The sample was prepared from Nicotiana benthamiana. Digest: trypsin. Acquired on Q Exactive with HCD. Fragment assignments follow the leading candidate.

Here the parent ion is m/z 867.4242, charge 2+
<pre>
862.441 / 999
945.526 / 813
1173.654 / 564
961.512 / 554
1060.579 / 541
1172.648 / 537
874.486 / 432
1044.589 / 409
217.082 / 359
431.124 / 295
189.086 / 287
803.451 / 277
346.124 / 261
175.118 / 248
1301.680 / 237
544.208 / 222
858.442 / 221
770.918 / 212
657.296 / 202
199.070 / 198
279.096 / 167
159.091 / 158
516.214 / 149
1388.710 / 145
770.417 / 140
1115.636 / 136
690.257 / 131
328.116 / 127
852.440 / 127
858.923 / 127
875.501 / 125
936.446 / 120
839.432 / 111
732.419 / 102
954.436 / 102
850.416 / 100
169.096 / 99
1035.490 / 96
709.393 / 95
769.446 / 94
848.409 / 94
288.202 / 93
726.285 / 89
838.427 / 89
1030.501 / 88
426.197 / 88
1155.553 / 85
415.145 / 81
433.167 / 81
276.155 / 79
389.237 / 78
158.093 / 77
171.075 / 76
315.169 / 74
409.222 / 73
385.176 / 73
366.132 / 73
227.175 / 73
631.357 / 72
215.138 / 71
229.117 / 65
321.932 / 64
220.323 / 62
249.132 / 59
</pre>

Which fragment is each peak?
m/z 276.155: y2 +EK
m/z 389.237: y3 +I
m/z 631.357: y5 +EL
m/z 732.419: y6 +T
m/z 803.451: y7 +A
m/z 874.486: y8 +A
m/z 945.526: y9 +A
m/z 1044.589: y10 +V
m/z 1115.636: y11 +A
m/z 1172.648: y12 +G
m/z 1301.680: y13 +E
m/z 1388.710: y14 +S
m/z 217.082: b2 +SE
m/z 346.124: b3 +E
m/z 690.257: b7
m/z 199.070: b2-H2O
m/z 328.116: b3-H2O
m/z 415.145: b4-H2O
m/z 189.086: a2
m/z 858.923: precursor-NH3++
m/z 227.175: int(LI)
m/z 1173.654: y12 13C

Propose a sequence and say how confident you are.
#1 SEESEGAVAAATELIEK | almost certain